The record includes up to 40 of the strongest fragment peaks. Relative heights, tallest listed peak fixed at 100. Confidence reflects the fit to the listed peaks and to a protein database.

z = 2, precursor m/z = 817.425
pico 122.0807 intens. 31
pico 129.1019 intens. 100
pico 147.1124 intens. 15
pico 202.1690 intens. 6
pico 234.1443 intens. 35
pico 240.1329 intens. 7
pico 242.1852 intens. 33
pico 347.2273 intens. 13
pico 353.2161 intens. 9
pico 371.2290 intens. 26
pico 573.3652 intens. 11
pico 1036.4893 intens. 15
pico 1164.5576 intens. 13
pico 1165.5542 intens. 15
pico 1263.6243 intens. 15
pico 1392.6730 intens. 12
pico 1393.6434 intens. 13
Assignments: {"y1-H2O": 129.1019, "y2": 234.1443, "b2": 242.1852, "b3": 371.2290, "y11": 1263.6243, "y9": 1036.4893, "y10+i": 1165.5542, "y1": 147.1124, "y10": 1164.5576, "y3": 347.2273, "y12": 1392.6730, "y5": 573.3652, "b3-H2O": 353.2161}
Hits:
1) LKEVQDTC(cam)SP(ox)IISK | leaning
Measured neutral mass: 1632.835 Da

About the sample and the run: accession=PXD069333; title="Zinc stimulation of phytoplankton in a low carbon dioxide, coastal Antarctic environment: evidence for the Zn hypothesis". Experimental condition: organism: marine phytoplankton community (marine metagenome); material: seawater particulate biomass on GFF filter; setting: coastal Antarctic surface ocean, shipboard incubation. Digestion of the proteins employed trypsin. The measurements were made on Orbitrap Fusion.